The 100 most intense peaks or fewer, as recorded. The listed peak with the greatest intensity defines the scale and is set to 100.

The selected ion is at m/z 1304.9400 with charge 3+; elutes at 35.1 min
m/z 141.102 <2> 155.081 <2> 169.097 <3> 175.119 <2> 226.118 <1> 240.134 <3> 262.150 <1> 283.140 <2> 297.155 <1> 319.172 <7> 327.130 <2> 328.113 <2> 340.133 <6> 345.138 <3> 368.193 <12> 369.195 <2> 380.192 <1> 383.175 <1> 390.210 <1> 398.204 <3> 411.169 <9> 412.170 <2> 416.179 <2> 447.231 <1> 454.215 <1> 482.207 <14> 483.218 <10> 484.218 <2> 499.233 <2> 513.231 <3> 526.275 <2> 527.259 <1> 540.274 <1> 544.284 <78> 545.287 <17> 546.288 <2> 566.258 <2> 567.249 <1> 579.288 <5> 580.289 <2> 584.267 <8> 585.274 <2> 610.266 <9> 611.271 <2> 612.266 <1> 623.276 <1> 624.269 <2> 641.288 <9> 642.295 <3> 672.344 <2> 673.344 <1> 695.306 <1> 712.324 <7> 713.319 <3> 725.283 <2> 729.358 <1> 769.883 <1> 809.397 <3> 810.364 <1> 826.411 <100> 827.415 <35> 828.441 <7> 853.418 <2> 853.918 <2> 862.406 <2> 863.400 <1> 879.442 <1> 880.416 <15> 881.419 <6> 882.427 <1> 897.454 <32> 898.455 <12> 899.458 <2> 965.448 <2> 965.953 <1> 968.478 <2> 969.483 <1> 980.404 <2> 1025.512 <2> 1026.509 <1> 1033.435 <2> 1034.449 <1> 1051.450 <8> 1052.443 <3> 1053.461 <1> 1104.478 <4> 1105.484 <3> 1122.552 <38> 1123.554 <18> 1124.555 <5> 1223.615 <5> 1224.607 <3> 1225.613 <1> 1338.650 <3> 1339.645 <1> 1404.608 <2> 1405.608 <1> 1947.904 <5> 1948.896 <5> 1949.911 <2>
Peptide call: SPMPQM(+15.99)GSERMEMRKRQMPAAQDTPGAAPGQPGAGSR (outside chance, 20%); else SPM(+15.99)PQMGSERMEMRKRQMPAAQDTPGAAPGQPGAGSR (outside chance, 20%); else SPMPQMGSERM(+15.99)EMRKRQMPAAQDTPGAAPGQPGAGSR (outside chance, 15%); else SPMPQMGSERMEM(+15.99)RKRQMPAAQDTPGAAPGQPGAGSR (outside chance, 15%)
Measured neutral mass: 3911.798 Da
Matched peaks (top candidate):
- PA-CO internal, 141.102
- PG internal, 155.081
- PA internal, 169.097
- y1, 175.119
- PQ internal, 226.118
- PAA internal, 240.134
- y2, 262.150
- PGQ internal, 283.140
- PGAA internal, 297.155
- y3, 319.172
- QDT-H2O internal, 327.130
- QDT internal, 345.138
- PAAQ internal, 368.193
- PAAQ internal iso1, 369.195
- PGQP internal, 380.192
- y4, 390.210
- AQDT internal, 416.179
- y5, 447.231
- PMPQ internal, 454.215
- PAAQD internal, 483.218
- PAAQD internal iso1, 484.218
- y6-H2O, 526.275
- y6-NH3, 527.259
- y6, 544.284
- EMRK internal, 545.287
- EMRK internal iso1, 546.288
- PAAQDT internal, 584.267
- PAAQDT internal iso1, 585.274
- y7, 672.344
- y7 iso1, 673.344
- y8, 729.358
- y9-NH3, 809.397
- y9, 826.411
- y9 iso1, 827.415
- y19 2+, 853.418
- y19 2+ iso1, 853.918
- y10-H2O, 879.442
- y10-NH3, 880.416
- y10-NH3 iso1, 881.419
- y10-NH3 iso2, 882.427
- y10, 897.454
- y10 iso1, 898.455
- y10 iso2, 899.458
- y12, 1025.512
- y12 iso1, 1026.509
- y13, 1122.552
- y13 iso1, 1123.554
- y13 iso2, 1124.555
- y14, 1223.615
- y15, 1338.650
- y15 iso1, 1339.645
- y21-NH3, 1947.904
- y21-NH3 iso1, 1948.896
- y21-NH3 iso2, 1949.911

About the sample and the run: Organism of origin: Homo sapiens. These are HCD spectra.